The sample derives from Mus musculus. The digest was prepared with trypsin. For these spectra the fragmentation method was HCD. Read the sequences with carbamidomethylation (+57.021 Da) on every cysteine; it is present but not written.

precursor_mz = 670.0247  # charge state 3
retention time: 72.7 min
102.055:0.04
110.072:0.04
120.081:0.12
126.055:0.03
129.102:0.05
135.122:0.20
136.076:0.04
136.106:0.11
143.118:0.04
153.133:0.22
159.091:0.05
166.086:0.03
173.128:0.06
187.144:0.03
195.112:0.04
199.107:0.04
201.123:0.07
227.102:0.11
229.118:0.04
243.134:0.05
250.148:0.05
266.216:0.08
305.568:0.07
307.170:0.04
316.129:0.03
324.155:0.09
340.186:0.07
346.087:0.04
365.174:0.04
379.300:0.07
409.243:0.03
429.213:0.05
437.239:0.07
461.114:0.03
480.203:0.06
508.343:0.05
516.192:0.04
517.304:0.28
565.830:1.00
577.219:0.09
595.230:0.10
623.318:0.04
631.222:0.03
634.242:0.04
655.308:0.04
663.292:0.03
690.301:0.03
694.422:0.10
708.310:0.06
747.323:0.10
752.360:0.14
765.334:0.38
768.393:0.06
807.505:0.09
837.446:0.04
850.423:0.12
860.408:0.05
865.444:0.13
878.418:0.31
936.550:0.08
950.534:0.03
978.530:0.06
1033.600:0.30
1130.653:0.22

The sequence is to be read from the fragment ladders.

The precursor appears at m/z 670.0247 with charge 3+; its neutral mass is 2007.052 Da.

y ladder from the C-terminus, baseline water + proton = 19.018:
y1 153.133: +134.115 = K(+6.02)
y2 266.216: +113.083 = L/I
y3 379.300: +113.084 = L/I
y4 508.343: +129.043 = E
y5 694.422: +186.079 = W
y6 807.505: +113.083 = L/I
y7 936.550: +129.045 = E
y8 1033.600: +97.050 = P
y9 1130.653: +97.053 = P
How far from the last y ion to MH+? 877.41 = a gap that this step does not resolve

Beginning at a proton (1.007), read the b ions from the N-terminus:
b ion 250.148: +249.141 = a gap that this step does not resolve
b ion 365.174: +115.026 = D
b ion 480.203: +115.029 = D
b ion 595.230: +115.027 = D
b ion 708.310: +113.080 = L/I
b ion 765.334: +57.024 = G
b ion 878.418: +113.084 = L/I

Result: {249.141}DDDLGLPPELWELLK[+6.0201], incomplete where a mass is shown. L = Leu or Ile.

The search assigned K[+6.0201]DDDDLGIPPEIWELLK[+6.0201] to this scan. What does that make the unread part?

249.141 Da is K[+6.0201]D, whose residues add up to 249.142.
Calculated mass 2007.060 Da; observed 2007.052 Da.

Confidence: very high
Annotation: 565.830 -> y9^2 | 765.334 -> b7 | 878.418 -> b8 | 1033.600 -> y8 | 517.304 -> y8^2 | 1130.653 -> y9 | 153.133 -> y1 | 135.122 -> y1-H2O | 752.360 -> PPEIWE internal | 850.423 -> a8 | 227.102 -> PE internal | 136.106 -> y1-NH3 | 595.230 -> b5 | 694.422 -> y5 | 747.323 -> b7-H2O | 807.505 -> y6 | 324.155 -> PPE internal | 577.219 -> b5-H2O | 936.550 -> y7 | 266.216 -> y2 | 340.186 -> PEI internal | 437.239 -> IPPE internal | 379.300 -> y3 | 201.123 -> DL-CO internal | 768.393 -> PEIWEL internal | 708.310 -> b6 | 480.203 -> b4 | 860.408 -> b8-H2O | 429.213 -> EIW internal | 250.148 -> b2 | 508.343 -> y4 | 243.134 -> EI internal | 159.091 -> immonium W | 365.174 -> b3 | 655.308 -> PEIWE internal | 229.118 -> DL internal | 623.318 -> PPEIW internal | 102.055 -> immonium E | 199.107 -> PE-CO internal | 195.112 -> PP internal | 346.087 -> DDD internal | 316.129 -> WE internal | 690.301 -> b6-H2O | 461.114 -> DDDD internal